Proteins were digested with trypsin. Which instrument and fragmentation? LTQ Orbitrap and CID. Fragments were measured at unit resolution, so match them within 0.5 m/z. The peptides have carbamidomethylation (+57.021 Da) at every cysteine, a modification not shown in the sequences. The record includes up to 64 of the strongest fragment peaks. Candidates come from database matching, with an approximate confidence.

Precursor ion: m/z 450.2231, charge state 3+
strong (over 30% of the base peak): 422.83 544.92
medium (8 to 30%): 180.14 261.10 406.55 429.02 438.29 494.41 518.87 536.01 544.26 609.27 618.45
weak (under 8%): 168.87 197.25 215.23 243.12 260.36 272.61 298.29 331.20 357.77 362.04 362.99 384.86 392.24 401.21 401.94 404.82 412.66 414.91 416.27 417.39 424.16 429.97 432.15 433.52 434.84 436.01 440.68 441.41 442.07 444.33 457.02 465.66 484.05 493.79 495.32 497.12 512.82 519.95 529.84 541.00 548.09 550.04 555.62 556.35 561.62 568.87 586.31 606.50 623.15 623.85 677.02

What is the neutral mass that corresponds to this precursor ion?
Using (m/z − 1.00728) × 3, the mass is 1347.647 Da.

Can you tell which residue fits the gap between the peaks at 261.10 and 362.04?
They sit 100.94 apart, and that matches threonine (T) (residue mass 101.05).

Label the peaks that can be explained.
  544.26 y5
  494.41 y9(2+)
  544.92 y10(2+)
  618.45 y11(2+)
  261.10 b2
  362.04 b3
  536.01 y10-H2O(2+)
  609.27 y11-H2O(2+)
  243.12 b2-H2O

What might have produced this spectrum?
#1 LM[Oxidation]TGEEKPQSGR, probability 99%

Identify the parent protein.
Energy-coupling factor transport system ATP-binding protein (C8U37_1058, A0A2T5IMR6), residues 346 to 357.